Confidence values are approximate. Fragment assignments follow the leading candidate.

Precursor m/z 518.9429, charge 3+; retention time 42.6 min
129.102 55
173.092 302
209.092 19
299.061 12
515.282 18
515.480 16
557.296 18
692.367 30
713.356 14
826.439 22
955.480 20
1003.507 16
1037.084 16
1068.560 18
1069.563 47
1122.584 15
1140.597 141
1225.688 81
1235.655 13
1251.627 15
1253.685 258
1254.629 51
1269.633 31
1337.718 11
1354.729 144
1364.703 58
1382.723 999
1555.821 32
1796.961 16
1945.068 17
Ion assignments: y2+ 173.092 | b5+ 557.296 | b9+ 1069.563 | b10-H2O+ 1122.584 | b10+ 1140.597 | a11+ 1225.688 | b11+ 1253.685 | a12+ 1354.729 | b12-H2O+ 1364.703 | b12+ 1382.723
Suggested sequence: KGELEIQRDALEPG
Match confidence: 0.90
Chemical formula: C66H111N19O24 | Theoretical neutral mass: 1553.8049 Da | Matched intensity: 82% | Cleavages seen: 5 of 13 | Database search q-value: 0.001 | Species: Bos taurus | Residues the ladder does not order: K1-E5, I6-D9, P13-G14

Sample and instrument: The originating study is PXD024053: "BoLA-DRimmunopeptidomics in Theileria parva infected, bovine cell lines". The sample was obtained from Bos taurus. Immunopeptidomics of Theileria parva-infected bovine lymphocyte cell lines with defined BoLA genotypes, to identify parasite peptides presented by BoLA-I and BoLA-DR as candidate T-cell antigens. These runs hold BoLA-DR (ILA-21) eluted peptides from individual cell lines, split into pooled odd and even HPLC fractions. A protease was not used on the sample before the peptides were measured.